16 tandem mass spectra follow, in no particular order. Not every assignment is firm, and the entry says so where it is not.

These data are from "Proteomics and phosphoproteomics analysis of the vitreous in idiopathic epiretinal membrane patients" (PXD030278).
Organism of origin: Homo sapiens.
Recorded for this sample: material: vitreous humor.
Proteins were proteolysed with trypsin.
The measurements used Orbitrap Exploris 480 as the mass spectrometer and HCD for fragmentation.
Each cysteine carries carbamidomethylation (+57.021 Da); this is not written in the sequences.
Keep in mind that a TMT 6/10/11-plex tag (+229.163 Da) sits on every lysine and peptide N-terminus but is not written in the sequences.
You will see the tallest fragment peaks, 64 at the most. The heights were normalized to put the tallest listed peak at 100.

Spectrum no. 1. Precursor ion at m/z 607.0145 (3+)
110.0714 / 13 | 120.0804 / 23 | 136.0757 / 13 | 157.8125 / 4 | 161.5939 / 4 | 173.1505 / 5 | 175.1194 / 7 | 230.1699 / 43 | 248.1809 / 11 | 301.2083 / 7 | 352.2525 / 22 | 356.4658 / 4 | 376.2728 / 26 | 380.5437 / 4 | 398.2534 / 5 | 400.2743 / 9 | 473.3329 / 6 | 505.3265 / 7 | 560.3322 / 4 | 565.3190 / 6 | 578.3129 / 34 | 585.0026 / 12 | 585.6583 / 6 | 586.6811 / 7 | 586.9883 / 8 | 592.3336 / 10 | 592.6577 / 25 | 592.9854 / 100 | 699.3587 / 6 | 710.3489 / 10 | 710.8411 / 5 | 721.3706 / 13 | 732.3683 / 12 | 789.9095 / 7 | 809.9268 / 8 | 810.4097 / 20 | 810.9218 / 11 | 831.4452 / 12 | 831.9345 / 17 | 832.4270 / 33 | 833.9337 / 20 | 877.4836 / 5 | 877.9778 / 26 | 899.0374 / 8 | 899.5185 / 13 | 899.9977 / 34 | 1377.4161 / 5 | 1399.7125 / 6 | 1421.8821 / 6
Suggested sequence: unassigned

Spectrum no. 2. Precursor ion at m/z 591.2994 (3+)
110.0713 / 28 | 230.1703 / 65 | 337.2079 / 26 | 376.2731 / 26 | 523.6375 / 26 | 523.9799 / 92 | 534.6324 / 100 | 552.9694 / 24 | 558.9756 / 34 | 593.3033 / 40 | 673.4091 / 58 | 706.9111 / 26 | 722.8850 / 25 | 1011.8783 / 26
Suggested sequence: not identified

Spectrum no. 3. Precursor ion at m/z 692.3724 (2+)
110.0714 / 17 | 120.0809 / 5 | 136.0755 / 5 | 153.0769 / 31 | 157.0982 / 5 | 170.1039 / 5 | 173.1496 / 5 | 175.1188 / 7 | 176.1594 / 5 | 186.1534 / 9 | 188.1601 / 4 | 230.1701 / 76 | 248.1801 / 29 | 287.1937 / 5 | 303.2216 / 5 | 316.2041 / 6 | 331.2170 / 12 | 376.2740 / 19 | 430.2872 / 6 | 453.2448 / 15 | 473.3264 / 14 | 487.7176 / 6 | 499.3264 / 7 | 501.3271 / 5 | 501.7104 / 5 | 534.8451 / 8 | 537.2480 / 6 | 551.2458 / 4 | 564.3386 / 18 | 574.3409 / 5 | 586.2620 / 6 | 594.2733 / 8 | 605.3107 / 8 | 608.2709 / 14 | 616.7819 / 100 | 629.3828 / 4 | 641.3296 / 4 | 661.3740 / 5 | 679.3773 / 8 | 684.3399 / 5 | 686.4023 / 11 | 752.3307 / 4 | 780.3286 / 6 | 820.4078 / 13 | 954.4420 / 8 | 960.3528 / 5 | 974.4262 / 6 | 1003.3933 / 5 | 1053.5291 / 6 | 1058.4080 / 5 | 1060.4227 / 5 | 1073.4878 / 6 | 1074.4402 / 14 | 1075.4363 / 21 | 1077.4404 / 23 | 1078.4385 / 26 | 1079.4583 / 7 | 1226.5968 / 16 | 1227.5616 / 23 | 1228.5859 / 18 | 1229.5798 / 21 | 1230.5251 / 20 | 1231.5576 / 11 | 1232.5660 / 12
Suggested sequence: TVSGMDGMK, probability 80%
Peak identities: y1 +K = 376.2740, y3 +GM = 564.3386, y8 = 1053.5291, b1 +T = 331.2170, b2 +V = 430.2872, b4 +SG = 574.3409, b6 +MD = 820.4078, a1 = 303.2216, whole tag = 230.1701

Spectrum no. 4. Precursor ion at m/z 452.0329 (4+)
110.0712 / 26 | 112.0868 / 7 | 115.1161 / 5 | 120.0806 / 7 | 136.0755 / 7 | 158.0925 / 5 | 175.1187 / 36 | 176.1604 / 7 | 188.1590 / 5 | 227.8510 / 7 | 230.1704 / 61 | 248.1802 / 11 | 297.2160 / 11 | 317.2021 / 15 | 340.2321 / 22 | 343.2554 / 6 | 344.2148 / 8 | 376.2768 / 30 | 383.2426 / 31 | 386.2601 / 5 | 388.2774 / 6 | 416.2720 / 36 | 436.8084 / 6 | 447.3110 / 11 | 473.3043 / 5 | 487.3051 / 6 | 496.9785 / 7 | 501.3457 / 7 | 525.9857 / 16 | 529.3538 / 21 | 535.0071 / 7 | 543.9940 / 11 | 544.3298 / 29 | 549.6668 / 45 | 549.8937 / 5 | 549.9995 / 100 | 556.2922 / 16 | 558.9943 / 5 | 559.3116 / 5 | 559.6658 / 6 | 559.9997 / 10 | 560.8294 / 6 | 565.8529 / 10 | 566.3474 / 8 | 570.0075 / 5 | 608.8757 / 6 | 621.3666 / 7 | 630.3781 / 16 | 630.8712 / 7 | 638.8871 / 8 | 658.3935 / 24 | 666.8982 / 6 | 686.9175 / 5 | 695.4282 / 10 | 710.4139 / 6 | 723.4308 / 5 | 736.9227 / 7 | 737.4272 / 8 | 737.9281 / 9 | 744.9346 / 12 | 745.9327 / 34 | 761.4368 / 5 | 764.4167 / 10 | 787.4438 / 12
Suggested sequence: SVLEEEKKR, probability 90%
Mods: only the fixed ones
Molecular formula: C71[13C]12H144N17[15N]3O23
Precursor error: -0.1 ppm
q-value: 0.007
Residues whose order the peaks leave open: none
Peak identities: y1 +R = 175.1187, y3+++ +KK = 297.2160, y4+++ +E = 340.2321, y5+++ +E = 383.2426, y6++ +E = 638.8871, y7++ +L = 695.4282, y8+++ +V = 496.9785, b1 +S = 317.2021, b2 +V = 416.2720, b3 +L = 529.3538, b4 +E = 658.3935, b5 +E = 787.4438, b8+++ +EKK = 544.3298, y1-NH3 = 158.0925, y3-NH3++ = 436.8084, y5-NH3++ = 565.8529, y6-NH3++ = 630.3781, y7-NH3++ = 686.9175, a2 = 388.2774, imm(R-NH3) = 112.0868, whole tag = 230.1704

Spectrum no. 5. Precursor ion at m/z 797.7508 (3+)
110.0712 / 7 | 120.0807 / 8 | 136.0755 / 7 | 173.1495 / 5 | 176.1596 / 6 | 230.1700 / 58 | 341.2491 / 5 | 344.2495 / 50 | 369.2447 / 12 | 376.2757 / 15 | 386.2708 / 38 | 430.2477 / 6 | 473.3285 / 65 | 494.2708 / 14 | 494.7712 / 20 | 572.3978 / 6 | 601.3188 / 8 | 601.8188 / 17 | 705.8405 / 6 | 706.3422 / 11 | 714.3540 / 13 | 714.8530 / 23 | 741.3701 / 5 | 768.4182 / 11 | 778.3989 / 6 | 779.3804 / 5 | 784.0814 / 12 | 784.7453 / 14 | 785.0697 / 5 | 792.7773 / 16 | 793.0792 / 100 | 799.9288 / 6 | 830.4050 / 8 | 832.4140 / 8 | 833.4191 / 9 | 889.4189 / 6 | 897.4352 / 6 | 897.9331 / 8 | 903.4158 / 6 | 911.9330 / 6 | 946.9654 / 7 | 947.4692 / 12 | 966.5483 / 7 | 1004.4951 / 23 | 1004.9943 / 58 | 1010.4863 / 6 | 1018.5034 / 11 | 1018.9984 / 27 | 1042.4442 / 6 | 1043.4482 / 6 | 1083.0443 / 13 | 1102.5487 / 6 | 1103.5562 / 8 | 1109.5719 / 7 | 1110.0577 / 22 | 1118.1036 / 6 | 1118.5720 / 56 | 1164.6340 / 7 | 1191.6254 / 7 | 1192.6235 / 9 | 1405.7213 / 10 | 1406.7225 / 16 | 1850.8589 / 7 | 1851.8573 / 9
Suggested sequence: unassigned

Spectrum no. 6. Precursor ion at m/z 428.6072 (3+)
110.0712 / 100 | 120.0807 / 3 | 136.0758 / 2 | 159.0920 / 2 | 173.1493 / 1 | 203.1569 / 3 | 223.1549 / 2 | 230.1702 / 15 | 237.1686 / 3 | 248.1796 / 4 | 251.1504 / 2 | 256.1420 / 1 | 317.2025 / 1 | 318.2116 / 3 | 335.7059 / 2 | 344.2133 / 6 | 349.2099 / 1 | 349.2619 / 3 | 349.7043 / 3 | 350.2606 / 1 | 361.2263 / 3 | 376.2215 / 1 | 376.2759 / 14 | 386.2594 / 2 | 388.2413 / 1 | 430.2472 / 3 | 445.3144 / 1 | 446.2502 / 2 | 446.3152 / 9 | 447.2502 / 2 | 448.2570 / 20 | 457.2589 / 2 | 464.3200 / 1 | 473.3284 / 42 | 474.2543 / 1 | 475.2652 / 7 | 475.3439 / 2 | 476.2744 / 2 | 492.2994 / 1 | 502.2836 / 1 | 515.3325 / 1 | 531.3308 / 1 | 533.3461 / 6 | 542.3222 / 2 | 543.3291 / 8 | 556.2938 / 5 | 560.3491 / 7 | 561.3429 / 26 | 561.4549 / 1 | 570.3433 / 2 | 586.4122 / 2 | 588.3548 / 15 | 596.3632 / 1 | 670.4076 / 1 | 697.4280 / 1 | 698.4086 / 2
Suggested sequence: NTGVPLPK, probability 60%
Peak identities: y1 +K = 376.2759, y2 +P = 473.3284, y2++ = 237.1686, y3 +L = 586.4122, b1 +N = 344.2133, b3 +TG = 502.2836, b5 +VP = 698.4086, a5 = 670.4076, whole tag = 230.1702

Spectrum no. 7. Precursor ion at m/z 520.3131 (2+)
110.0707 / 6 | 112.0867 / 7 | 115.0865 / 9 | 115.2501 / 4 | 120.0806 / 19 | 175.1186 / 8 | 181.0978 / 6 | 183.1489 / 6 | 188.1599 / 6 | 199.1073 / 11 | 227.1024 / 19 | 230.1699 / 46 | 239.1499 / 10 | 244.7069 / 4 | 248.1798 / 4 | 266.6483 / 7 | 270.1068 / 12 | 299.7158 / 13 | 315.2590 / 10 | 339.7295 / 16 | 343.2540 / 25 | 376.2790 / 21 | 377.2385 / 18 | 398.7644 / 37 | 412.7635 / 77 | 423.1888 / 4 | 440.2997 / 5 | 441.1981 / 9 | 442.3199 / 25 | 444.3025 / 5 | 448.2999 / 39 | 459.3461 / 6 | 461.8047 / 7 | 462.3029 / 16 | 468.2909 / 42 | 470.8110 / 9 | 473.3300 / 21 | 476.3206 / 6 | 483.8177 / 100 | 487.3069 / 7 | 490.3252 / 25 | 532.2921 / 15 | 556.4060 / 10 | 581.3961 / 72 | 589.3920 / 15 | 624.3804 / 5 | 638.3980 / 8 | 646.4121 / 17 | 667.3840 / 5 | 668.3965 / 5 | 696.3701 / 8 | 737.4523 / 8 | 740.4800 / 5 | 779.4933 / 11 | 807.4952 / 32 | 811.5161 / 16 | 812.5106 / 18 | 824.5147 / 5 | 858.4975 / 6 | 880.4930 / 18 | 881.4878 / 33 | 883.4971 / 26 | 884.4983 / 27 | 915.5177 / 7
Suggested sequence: not identified

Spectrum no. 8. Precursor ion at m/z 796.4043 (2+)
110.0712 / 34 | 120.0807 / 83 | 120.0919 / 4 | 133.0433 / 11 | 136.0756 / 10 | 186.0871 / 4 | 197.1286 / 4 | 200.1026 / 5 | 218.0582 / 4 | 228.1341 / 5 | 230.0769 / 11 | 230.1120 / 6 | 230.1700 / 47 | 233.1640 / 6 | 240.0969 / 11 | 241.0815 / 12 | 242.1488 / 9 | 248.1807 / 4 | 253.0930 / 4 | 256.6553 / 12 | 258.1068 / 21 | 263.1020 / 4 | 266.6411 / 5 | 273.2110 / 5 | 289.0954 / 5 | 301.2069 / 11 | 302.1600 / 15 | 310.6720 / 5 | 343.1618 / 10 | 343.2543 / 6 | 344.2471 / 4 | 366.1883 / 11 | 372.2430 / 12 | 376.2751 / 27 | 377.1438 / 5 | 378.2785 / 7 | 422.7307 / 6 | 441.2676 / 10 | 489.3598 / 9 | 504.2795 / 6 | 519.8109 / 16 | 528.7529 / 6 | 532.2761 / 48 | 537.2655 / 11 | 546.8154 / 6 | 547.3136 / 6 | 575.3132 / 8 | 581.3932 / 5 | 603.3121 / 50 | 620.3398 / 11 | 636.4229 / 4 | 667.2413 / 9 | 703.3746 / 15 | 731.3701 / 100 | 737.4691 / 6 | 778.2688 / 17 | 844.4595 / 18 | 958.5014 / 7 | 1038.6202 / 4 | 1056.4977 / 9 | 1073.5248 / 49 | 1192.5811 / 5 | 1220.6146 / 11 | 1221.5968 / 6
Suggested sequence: unidentified

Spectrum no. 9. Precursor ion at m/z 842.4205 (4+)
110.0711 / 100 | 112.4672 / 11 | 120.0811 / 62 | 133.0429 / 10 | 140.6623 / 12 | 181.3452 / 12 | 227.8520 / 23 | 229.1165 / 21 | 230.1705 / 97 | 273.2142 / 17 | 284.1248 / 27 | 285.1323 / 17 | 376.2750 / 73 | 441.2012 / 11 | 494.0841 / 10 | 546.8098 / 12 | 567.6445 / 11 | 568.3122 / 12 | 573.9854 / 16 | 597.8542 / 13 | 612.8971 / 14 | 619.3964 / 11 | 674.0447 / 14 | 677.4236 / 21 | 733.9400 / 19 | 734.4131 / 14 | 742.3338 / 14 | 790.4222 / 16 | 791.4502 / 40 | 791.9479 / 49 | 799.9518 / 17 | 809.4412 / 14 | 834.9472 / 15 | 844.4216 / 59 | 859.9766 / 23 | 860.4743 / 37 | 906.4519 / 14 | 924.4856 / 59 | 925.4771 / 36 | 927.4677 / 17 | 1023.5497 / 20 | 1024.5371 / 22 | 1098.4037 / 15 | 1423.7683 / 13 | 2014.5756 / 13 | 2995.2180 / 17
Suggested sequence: no reliable match

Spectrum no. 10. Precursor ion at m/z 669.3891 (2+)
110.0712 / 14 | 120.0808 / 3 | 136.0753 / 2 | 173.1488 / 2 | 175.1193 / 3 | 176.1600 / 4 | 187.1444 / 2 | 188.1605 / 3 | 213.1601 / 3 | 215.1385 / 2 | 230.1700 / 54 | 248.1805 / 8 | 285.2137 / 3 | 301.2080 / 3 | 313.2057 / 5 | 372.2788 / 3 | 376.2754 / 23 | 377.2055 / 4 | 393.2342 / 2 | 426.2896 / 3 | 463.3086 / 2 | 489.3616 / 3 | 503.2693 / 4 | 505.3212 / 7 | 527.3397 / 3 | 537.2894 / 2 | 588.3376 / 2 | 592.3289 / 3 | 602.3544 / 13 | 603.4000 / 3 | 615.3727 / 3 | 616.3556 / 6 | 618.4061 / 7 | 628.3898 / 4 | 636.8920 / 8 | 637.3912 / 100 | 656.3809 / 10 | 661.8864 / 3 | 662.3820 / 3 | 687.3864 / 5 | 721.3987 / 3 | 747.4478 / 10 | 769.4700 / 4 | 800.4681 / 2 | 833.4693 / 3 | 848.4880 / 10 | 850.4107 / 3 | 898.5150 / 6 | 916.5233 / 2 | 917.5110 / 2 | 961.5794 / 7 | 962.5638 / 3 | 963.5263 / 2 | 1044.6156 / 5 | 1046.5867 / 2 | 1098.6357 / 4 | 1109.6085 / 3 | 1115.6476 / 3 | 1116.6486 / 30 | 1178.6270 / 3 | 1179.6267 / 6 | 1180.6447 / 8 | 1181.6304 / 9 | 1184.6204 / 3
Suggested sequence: M[Oxidation]LTELEK, probability 90%
Mods: oxidation on M1
Molecular formula: C53[13C]8H106N10[15N]2O18S
Precursor error: -3.1 ppm
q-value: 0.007
Residues whose order the peaks leave open: none
Peak identities: y1 +K = 376.2754, y2 +E = 505.3212, y3 +L = 618.4061, y4 +E = 747.4478, y5 +T = 848.4880, y6 +L = 961.5794, b1 +M[Oxidation] = 377.2055, b5 = 833.4693, b2-CH4SO = 426.2896, b3-CH4SO = 527.3397, b4-CH4SO = 656.3809, b5-CH4SO = 769.4700, b6-CH4SO = 898.5150, precursor-CH4SO++ = 637.3912, whole tag = 230.1700

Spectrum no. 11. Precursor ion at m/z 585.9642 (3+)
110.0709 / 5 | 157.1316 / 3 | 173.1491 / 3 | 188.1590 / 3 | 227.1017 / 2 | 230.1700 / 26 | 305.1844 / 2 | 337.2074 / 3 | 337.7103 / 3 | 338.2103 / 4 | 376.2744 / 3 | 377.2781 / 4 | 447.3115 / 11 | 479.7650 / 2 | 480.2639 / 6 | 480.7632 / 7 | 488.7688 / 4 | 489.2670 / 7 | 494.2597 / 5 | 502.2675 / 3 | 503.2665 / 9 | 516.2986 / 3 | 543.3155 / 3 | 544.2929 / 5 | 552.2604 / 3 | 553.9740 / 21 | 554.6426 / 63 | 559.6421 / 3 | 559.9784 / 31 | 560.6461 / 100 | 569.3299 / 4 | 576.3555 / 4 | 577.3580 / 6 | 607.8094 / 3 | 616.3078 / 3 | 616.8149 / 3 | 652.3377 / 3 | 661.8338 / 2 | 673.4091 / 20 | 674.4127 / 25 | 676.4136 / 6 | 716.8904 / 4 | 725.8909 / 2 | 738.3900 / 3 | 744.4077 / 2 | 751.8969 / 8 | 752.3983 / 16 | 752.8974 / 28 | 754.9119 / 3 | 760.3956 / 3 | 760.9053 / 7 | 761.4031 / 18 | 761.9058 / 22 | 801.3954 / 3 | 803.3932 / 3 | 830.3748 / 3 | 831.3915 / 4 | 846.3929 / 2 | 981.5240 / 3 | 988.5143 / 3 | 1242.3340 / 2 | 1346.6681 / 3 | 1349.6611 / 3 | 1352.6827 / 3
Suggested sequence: no confident match

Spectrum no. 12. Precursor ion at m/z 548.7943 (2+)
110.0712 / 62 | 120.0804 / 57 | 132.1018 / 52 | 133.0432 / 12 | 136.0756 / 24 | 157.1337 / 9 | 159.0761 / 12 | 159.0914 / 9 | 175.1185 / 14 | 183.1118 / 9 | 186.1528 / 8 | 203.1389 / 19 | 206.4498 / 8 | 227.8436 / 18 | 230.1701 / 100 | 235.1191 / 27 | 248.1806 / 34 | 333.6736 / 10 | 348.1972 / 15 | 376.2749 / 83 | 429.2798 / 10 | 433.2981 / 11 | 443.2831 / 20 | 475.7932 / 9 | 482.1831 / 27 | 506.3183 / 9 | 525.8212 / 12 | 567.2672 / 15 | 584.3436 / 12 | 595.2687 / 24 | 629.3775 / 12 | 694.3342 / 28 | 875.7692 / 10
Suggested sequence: no peptide assigned

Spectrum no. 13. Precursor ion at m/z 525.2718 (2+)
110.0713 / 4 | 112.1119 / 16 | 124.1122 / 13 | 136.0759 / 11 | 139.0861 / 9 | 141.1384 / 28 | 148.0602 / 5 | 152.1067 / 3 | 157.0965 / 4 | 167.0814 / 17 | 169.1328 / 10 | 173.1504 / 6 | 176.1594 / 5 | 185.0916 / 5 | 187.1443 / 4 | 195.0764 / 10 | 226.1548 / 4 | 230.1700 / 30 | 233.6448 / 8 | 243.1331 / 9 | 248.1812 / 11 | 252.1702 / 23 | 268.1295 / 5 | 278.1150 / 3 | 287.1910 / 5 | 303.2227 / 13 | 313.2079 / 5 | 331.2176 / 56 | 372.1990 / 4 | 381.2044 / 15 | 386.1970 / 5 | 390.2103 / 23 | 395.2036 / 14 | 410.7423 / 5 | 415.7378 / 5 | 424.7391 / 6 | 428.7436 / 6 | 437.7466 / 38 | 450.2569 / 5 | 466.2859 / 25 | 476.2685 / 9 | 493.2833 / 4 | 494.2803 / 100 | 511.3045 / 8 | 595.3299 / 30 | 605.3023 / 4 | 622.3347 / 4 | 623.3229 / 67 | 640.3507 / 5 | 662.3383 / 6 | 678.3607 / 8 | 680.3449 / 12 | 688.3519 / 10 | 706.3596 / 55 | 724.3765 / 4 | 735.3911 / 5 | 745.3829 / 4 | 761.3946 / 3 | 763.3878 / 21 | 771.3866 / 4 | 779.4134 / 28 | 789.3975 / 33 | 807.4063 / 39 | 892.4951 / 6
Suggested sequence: unidentified

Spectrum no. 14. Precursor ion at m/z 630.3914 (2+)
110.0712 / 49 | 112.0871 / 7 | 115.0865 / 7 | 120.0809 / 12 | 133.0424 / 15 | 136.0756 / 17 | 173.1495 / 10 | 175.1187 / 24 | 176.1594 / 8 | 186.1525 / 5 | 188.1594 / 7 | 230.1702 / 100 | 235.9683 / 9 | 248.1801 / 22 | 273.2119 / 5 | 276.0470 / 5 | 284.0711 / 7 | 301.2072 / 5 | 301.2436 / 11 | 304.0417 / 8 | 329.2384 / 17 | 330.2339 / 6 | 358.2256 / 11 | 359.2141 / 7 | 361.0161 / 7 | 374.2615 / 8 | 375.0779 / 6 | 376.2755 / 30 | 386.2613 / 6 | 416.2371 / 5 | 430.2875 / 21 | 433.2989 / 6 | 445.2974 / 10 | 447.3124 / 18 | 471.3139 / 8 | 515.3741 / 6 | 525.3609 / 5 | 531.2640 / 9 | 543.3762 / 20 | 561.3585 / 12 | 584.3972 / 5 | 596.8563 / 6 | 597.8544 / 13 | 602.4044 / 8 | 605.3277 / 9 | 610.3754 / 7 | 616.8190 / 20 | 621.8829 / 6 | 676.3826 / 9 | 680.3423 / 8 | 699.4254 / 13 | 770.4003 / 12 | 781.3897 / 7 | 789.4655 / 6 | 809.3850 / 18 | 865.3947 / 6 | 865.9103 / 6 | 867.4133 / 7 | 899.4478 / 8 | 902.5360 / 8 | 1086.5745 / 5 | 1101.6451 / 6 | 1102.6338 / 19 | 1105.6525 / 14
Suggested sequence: QLIDQGK, probability 90%
Mods: only the fixed ones
Molecular formula: C50[13C]8H100N12[15N]2O16
Precursor error: +2.5 ppm
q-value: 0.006
Residues whose order the peaks leave open: none
Peak identities: y1 +K = 376.2755, y2 +G = 433.2989, y3 +Q = 561.3585, y4 +D = 676.3826, y5 +I = 789.4655, b1 +Q = 358.2256, b2 +L = 471.3139, b3 +I = 584.3972, b4 +D = 699.4254, a1 = 330.2339, precursor-NH3++ = 621.8829, whole tag = 230.1702

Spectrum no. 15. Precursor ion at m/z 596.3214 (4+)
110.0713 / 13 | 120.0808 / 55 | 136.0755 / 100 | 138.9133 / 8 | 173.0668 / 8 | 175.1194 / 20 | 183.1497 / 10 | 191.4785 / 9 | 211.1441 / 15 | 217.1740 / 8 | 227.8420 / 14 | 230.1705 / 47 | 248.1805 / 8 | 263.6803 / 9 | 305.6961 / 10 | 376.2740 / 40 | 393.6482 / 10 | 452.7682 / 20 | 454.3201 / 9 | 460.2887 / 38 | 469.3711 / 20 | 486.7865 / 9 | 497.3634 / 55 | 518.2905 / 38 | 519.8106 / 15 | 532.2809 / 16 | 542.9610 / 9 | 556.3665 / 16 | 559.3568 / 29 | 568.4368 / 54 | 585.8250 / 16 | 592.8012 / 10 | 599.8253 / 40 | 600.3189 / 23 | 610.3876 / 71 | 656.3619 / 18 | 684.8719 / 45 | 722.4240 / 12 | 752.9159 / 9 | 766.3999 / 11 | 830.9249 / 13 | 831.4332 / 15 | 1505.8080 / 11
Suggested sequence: MDAKMYLGYEYVTAIR, probability 99%
Mods: only the fixed ones
Molecular formula: C103[13C]8H174N22[15N]2O29S2
Precursor error: +1.5 ppm
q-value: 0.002
Residues whose order the peaks leave open: M1-K4, T13-I15
Peak identities: y1 +R = 175.1194, y4 +TAI = 460.2887, y5 +V = 559.3568, y6 +Y = 722.4240, b4++ = 452.7682, b5++ +M = 518.2905, b6++ +Y = 599.8253, b7++ +L = 656.3619, b8++ +G = 684.8719, b9++ +Y = 766.3999, b10++ +E = 830.9249, imm(Y) = 136.0755, whole tag = 230.1705, b10++ M+1 = 831.4332

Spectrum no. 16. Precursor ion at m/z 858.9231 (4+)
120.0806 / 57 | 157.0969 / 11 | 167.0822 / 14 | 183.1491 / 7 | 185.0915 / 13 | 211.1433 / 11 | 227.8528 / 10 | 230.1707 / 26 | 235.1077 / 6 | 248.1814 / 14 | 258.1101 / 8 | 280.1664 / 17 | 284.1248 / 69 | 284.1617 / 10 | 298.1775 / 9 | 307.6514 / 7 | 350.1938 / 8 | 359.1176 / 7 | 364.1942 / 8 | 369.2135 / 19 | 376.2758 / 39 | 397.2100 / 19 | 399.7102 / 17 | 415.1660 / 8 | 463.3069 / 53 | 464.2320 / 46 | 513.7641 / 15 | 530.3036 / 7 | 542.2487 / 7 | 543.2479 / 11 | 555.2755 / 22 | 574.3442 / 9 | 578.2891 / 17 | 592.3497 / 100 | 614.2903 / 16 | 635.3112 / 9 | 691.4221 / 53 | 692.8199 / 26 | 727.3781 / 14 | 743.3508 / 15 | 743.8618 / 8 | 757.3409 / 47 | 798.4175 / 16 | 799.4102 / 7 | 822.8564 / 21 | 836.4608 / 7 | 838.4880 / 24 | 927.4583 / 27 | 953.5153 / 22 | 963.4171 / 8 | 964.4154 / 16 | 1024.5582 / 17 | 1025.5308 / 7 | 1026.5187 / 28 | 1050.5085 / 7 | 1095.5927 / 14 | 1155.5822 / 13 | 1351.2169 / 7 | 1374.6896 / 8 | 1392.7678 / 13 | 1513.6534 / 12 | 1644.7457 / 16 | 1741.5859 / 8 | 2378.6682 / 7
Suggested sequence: SHCIAEVENDEMPADLPSLAADFVESK, probability 99%
Mods: only the fixed ones
Molecular formula: C142[13C]8H236N34[15N]2O51S2
Precursor error: +0.1 ppm
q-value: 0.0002
Residues whose order the peaks leave open: S1-C3, P13-D15, P17-L19
Peak identities: y1 +K = 376.2758, y2 +S = 463.3069, y3 +E = 592.3497, y4 +V = 691.4221, y5 +F = 838.4880, y6 +D = 953.5153, y7 +A = 1024.5582, y8 +A = 1095.5927, y11 +PSL = 1392.7678, b3 +SHC = 614.2903, b3++ = 307.6514, b4 +I = 727.3781, b4++ = 364.1942, b5 +A = 798.4175, b5++ = 399.7102, b6 +E = 927.4583, b6++ = 464.2320, b7 +V = 1026.5187, b7++ = 513.7641, b8 +E = 1155.5822, b8++ = 578.2891, b9++ +N = 635.3112, b10++ +D = 692.8199, b11 +E = 1513.6534, b11++ = 757.3409, b12 +M = 1644.7457, b12++ = 822.8564, b15++ +PAD = 964.4154, y3-H2O = 574.3442, internal PS-CO = 157.0969, internal PS-H2O = 167.0822, internal LP-CO = 183.1491, internal PS = 185.0915, internal LP = 211.1433, internal AAD = 258.1101, internal LPS-H2O = 280.1664, internal PAD = 284.1248, internal LPS = 298.1775, internal END = 359.1176, internal PSLA = 369.2135, internal PADL = 397.2100, internal MPAD = 415.1660, internal PSLAAD = 555.2755, imm(F) = 120.0806, whole tag = 230.1707